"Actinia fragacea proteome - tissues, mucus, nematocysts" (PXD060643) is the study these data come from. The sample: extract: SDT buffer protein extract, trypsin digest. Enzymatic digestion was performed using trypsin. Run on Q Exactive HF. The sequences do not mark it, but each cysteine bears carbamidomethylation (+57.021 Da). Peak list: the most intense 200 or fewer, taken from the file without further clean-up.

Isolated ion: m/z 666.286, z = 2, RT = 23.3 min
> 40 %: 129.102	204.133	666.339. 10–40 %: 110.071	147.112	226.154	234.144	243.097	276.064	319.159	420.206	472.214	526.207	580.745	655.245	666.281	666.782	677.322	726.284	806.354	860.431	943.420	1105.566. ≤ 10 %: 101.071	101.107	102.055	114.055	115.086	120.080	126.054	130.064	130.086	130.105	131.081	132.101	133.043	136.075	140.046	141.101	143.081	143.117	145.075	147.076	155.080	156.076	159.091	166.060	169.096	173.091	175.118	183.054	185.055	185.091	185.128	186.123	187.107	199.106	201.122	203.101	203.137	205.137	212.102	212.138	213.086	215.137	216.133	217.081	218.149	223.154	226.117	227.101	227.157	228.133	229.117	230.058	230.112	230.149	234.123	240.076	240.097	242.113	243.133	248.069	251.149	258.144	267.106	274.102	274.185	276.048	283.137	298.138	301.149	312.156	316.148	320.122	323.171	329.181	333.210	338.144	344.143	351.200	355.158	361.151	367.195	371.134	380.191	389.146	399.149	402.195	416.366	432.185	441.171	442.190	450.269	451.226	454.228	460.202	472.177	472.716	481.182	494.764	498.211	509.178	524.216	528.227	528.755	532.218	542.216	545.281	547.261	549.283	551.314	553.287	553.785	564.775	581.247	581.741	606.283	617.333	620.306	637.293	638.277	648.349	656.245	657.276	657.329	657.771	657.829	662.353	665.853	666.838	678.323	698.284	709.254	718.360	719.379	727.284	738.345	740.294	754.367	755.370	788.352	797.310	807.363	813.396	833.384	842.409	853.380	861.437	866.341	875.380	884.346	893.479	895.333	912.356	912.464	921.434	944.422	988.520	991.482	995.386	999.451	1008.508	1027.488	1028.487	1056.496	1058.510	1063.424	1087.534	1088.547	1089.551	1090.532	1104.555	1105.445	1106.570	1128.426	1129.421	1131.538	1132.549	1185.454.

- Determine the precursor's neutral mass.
  By the relation M = (m/z − 1.00728) × 2, M is 1330.557 Da.

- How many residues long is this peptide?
  It contains 11 residues.

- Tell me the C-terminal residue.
  K, lysine.

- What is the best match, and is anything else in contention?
  1. CDIHEAWTDGK (confidence 0.99)

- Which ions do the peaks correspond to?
  101.107 → Imm-K
102.055 → Imm-E
110.071 → Imm-H
129.102 → y1-H2O
130.086 → y1-NH3
130.105 → y1-H2O isotope
133.043 → a1
147.112 → y1
159.091 → Imm-W
186.123 → y2-H2O
187.107 → y2-NH3
201.122 → int. DI-CO
204.133 → y2
205.137 → y2 isotope
217.081 → int. TD
223.154 → int. IH-CO
229.117 → int. DI
248.069 → a2
251.149 → int. IH
267.106 → int. HE
274.102 → int. TDG
276.064 → b2
301.149 → y3-H2O
319.159 → y3
338.144 → int. HEA
361.151 → a3
371.134 → b3-H2O
380.191 → int. IHE
389.146 → b3
402.195 → y4-H2O
420.206 → y4
451.226 → int. IHEA
472.214 → y8++
472.716 → y8++ isotope
498.211 → a4
526.207 → b4
528.755 → y9++
606.283 → y5
655.245 → b5
656.245 → b5 isotope
657.276 → precursor-H2O++
657.771 → precursor-NH3++
666.281 → precursor++
666.782 → precursor++ isotope
677.322 → y6
678.323 → y6 isotope
698.284 → a6
726.284 → b6
727.284 → b6 isotope
788.352 → y7-H2O
806.354 → y7
807.363 → y7 isotope
912.356 → b7
943.420 → y8
944.422 → y8 isotope
995.386 → b8-H2O
1056.496 → y9
1128.426 → b9
1129.421 → b9 isotope
1185.454 → b10

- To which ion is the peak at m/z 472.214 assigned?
  Peak m/z 472.214 -> y8++: the last 8 residues (HEAWTDGK), charge 2+.

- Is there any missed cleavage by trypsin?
  None.

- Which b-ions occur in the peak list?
  b2, b3, b4, b5, b6, b7, b9 and b10.

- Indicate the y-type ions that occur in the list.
  y1, y2, y3, y4, y5, y6, y7, y8 and y9.